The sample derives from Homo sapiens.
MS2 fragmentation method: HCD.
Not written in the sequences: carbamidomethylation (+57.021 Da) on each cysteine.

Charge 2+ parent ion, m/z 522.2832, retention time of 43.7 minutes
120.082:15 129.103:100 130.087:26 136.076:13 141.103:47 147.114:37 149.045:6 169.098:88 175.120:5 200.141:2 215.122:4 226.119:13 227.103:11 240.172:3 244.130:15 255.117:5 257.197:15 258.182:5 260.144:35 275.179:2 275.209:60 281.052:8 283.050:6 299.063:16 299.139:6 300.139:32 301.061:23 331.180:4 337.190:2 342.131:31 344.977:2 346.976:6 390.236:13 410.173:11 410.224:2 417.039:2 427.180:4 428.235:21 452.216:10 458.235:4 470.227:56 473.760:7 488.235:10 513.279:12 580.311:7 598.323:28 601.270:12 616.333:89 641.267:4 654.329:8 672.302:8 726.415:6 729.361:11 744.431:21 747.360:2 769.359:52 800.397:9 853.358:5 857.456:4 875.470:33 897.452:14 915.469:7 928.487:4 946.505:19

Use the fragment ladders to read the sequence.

Precursor m/z 522.2832 at 2+ works out to 1042.552 Da neutral mass.

y ladder (C-terminus first), start = water + proton (19.018):
y1 147.114: +128.096 = K
y2 275.209: +128.095 = K
y3 390.236: +115.027 = D
y5 616.333: +226.097 = a gap that fits E + P (order open)
y6 744.431: +128.098 = K
y7 875.470: +131.039 = M
y8 946.505: +71.035 = A
MH+ minus the last y ion: 97.05 = P

The b-ion series, read from the N-terminus, with a start of 1.007 (one proton):
b2 169.098: +168.091 = a gap that fits A + P (order open)
b3 300.139: +131.041 = M
b4 428.235: +128.096 = K
b6 654.329: +226.094 = a gap that fits E + P (order open)
b7 769.359: +115.030 = D
b8 897.452: +128.093 = K
(MH+ - H2O) less the final b ion: 128.10 = K

These steps get as far as PAMK[226.094 Da]DKK, leaving the gaps open.

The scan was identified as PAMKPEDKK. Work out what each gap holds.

The gap of 226.094 is PE, calculated 226.095.
Its calculated mass is 1042.548 Da, and the precursor gives 1042.552.

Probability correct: 0.99
Fragment annotation: 129.103 [y1-H2O+], 130.087 [y1-NH3+], 141.103 [a2+], 147.114 [y1+], 169.098 [b2+], 227.103 [int PE], 244.130 [int DK], 257.197 [y2-H2O+], 258.182 [y2-NH3+], 260.144 [y4++], 275.209 [y2+], 300.139 [b3+], 331.180 [int AMK], 342.131 [int PED], 390.236 [y3+], 410.224 [b4-H2O+], 428.235 [b4+], 470.227 [int KPED], 473.760 [y8++], 513.279 [precursor-H2O++], 598.323 [y5-H2O+], 616.333 [y5+], 654.329 [b6+], 726.415 [y6-H2O+], 744.431 [y6+], 769.359 [b7+], 857.456 [y7-H2O+], 875.470 [y7+], 897.452 [b8+], 946.505 [y8+]